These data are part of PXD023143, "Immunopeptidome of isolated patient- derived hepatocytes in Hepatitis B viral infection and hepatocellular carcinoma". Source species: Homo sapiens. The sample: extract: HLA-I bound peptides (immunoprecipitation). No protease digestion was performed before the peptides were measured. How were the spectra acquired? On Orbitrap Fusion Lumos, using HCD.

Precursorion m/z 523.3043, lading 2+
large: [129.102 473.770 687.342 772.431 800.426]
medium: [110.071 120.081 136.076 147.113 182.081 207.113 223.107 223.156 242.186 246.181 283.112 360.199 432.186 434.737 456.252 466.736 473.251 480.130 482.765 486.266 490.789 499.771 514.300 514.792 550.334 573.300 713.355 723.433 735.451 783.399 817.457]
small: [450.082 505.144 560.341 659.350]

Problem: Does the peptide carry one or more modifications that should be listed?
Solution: None.

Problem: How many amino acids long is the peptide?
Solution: Its length is 9 residues.

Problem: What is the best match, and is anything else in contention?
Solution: RLTDSNLKV [0.98]

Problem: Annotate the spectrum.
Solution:
* 800.426 = b7
* 687.342 = b6
* 772.431 = a7
* 246.181 = y2
* 486.266 = b4
* 783.399 = b7-NH3
* 514.792 = prec-NH3++
* 456.252 = b8-NH3++
* 514.300 = prec-H2O++
* 573.300 = b5
* 659.350 = a6
* 560.341 = y5

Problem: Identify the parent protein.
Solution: PHD finger protein 3 (PHF3, Q92576), residues 942 to 950.

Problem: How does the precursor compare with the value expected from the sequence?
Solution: Computed m/z 523.3037, giving +1.2 ppm error.

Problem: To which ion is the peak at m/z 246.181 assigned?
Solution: Ion: y2. m/z: 246.181. Corresponds to the last 2 residues (KV), charge 1+.